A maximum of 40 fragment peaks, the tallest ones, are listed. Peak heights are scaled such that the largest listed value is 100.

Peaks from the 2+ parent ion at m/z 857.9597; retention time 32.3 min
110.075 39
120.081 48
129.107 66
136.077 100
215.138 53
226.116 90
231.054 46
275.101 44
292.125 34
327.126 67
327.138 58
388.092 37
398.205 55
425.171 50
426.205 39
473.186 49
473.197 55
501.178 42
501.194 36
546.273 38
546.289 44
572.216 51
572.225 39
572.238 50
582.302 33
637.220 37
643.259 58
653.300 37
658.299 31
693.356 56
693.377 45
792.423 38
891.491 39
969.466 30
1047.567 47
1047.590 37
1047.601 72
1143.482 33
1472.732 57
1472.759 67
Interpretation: LEPDNVGVVVFGNDKL
How sure: 0.90
Theoretical neutral mass: 1713.8938 Da | Precursor mass error: +6.5 ppm | Backbone bonds with an ion: 6 of 15 | Source protein: ATP synthase F(1) complex subunit alpha, mitochondrial (ATP5F1A, P25705) | Protein's organism: Homo sapiens | Measured neutral mass: 1713.905 Da | Order not shown by the fragments: L1-E2, P3-V6, G7-V8, G12-L16
Explained peaks: [(546.289, "y5"), (693.356, "y6"), (792.423, "y7"), (891.491, "y8"), (1047.590, "y10"), (1472.759, "y14"), (215.138, "a2"), (120.081, "imm F")]

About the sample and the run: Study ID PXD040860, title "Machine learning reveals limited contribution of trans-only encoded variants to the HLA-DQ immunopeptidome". The sample under study is from Homo sapiens. Sample details: run type: fraction series; strain: IHW09090; material: HLA-homozygous B lymphoblastoid cells; medium: RPMI with 15% fetal bovine serum and sodium pyruvate; extract: HLA-DQ-bound peptides (SPVL3 antibody affinity eluate); fraction: RP-HPLC fraction 24. Was there a digestion step? No, the peptides were measured without protease treatment. Source instrument: TripleTOF 5600.